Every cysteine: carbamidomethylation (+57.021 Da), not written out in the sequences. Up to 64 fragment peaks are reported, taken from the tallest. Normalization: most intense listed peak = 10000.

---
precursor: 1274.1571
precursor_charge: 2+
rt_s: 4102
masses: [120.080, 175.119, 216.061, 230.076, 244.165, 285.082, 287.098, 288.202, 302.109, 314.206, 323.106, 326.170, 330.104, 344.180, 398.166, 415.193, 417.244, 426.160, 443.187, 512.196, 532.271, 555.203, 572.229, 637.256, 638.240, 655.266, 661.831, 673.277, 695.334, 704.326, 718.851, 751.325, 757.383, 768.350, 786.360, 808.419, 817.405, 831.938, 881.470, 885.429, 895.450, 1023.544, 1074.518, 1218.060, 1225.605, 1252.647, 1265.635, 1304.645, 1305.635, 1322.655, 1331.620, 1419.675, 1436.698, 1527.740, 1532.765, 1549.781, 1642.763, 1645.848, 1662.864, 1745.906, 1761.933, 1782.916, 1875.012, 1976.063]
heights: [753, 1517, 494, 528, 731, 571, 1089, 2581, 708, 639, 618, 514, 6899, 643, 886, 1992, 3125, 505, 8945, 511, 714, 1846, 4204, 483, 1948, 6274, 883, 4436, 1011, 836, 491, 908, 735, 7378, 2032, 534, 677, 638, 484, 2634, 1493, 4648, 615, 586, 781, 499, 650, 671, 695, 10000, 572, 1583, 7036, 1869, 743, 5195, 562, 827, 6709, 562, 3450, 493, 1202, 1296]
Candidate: [Carbamyl]-GDNLETLVLLNPSDKSLYDELR
Assignment confidence: confident
Mods: carbamylation on the N-terminus | Share of listed intensity explained: 87% | From protein: Microtubule-associated protein 1S (MAP1S, Q66K74) | Order not shown by the fragments: G1-D2, S13-D14
Peak assignments: 1322.655 = y11; 443.187 = b4; 768.350 = b7-H2O; 1436.698 = y12; 330.104 = b3; 1662.864 = y14; 655.266 = b6-H2O; 1549.781 = y13; 1023.544 = y8; 673.277 = b6; 572.229 = b5; 1761.933 = y15; 417.244 = y3; 885.429 = b8; 288.202 = y2; 786.360 = b7; 415.193 = a4; 555.203 = b5-NH3; 1419.675 = y12-NH3; 175.119 = y1; 895.450 = y7; 1976.063 = y17; 1875.012 = y16; 695.334 = y5; 661.831 = y11^2+; 1645.848 = y14-NH3; 1225.605 = y10; 1532.765 = y13-NH3; 532.271 = y4; 302.109 = a3; 1305.635 = y11-NH3; 1304.645 = y11-H2O; 1265.635 = precursor-NH3^2+; 344.180 = internal LET; 314.206 = internal TLV; 831.938 = y14^2+; 808.419 = y6; 230.076 = internal DN; 326.170 = internal LET-H2O; 426.160 = b4-NH3; 216.061 = b2; 718.851 = y12^2+; 881.470 = y15^2+

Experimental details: This sample is of Homo sapiens origin. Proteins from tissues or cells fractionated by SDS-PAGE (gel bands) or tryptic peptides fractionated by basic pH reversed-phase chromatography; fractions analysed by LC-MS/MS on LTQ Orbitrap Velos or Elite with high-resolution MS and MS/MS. The sample: clinical group: histologically normal; time: fetal; material: testis; extract: basic reversed-phase peptide fractionation; method: basic reversed-phase fractionation, LTQ Orbitrap Elite; fraction: 10. Enzyme used for proteolysis: trypsin. Ion dissociation was performed by HCD.